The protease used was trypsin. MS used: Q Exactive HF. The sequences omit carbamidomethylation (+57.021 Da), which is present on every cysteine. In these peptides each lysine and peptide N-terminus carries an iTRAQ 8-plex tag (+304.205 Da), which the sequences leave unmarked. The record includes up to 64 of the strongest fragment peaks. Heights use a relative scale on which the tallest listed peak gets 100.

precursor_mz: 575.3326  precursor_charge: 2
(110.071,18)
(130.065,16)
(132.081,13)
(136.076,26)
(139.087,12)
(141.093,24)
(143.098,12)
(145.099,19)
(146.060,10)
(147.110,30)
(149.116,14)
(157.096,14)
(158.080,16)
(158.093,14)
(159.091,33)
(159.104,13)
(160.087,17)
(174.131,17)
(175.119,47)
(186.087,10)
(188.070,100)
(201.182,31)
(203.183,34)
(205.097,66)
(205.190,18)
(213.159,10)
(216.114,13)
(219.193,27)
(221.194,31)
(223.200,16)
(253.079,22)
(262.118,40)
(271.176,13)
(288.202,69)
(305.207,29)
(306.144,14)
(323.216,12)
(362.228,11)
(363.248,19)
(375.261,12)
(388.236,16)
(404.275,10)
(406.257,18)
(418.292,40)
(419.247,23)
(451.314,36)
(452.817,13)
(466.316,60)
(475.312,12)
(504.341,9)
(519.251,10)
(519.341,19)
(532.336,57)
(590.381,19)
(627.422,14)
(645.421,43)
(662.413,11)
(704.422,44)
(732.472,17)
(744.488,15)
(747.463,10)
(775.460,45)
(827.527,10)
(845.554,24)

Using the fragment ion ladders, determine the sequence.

Since the precursor at m/z 575.3326 has charge 2+, its neutral mass is 1148.651 Da.

b series | from N-terminus | start H+ (1.007):
b1 406.257: +405.250 = T with the terminal +304.21
b2 519.341: +113.084 = L/I
b3 590.381: +71.040 = A
b4 704.422: +114.041 = N
b5 775.460: +71.038 = A
Last b ion to MH+ minus water: 356.19 = a gap (residues unknown)

From these steps alone: TLANA{356.19}. Each L may be isoleucine.

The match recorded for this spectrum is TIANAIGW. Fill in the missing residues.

356.19 Da is IGW, whose residues add up to 356.185.
Its calculated mass is 1148.650 Da, and the precursor gives 1148.651.

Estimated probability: 99%
Interpreted peaks: 205.097: y_1; 262.118: y_2; 406.257: b_1; 519.341: b_2; 590.381: b_3; 704.422: b_4; 775.460: b_5; 747.463: a_5; 159.091: immonium W